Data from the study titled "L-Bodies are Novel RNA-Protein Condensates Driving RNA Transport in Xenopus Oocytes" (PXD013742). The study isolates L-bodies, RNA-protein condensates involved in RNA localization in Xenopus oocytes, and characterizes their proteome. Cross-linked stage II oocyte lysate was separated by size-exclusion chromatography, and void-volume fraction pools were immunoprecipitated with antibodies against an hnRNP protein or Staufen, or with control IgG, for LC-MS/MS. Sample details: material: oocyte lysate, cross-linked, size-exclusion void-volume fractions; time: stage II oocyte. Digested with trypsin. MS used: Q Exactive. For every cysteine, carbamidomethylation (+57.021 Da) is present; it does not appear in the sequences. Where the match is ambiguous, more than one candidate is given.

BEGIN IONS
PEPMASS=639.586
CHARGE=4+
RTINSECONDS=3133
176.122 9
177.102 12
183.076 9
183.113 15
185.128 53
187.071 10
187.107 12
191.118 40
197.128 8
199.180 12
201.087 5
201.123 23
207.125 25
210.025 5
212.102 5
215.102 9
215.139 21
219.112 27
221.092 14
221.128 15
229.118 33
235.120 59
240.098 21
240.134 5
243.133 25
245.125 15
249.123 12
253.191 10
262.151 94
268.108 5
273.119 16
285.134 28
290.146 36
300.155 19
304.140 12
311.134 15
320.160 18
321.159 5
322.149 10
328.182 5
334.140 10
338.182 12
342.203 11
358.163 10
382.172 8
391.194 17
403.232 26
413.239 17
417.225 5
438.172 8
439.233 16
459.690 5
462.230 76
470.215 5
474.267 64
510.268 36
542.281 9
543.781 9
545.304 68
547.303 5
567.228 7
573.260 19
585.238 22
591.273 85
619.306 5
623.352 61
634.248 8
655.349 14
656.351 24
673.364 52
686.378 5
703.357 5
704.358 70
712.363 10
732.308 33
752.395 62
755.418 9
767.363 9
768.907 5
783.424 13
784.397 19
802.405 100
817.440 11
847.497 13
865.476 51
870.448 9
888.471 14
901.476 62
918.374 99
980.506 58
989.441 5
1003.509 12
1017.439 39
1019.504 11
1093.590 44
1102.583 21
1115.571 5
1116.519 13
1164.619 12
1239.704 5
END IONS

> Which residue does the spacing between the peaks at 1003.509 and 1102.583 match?
Gap 99.074: valine (V), residue mass 99.068.

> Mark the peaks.
262.151 → y2
391.194 → y3
462.230 → y4
591.273 → y5
704.358 → y6
817.440 → y7
888.471 → y8
510.268 → y9++
219.112 → b2
320.160 → b3
1003.509 → b9
1102.583 → b10
712.363 → b13++
768.907 → b14++
245.125 → y2-NH3
573.260 → y5-H2O
1115.571 → y10-NH3
703.357 → b13-H2O++
191.118 → a2
304.140 → int. PHS-H2O
322.149 → int. PHS
338.182 → int. HSI

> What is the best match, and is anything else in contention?
AFTPHQLAHVPHSIMAILEAESR
Match probability: 99%
Not ruled out: -

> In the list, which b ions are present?
b2, b3, b9, b10, b13 and b14.

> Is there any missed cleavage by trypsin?
No missed sites.

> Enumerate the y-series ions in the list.
y2, y3, y4, y5, y6, y7, y8 and y9.

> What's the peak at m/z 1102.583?
That's b10 at m/z 1102.583, in other words the first 10 residues (AFTPHQLAHV), charge 1+.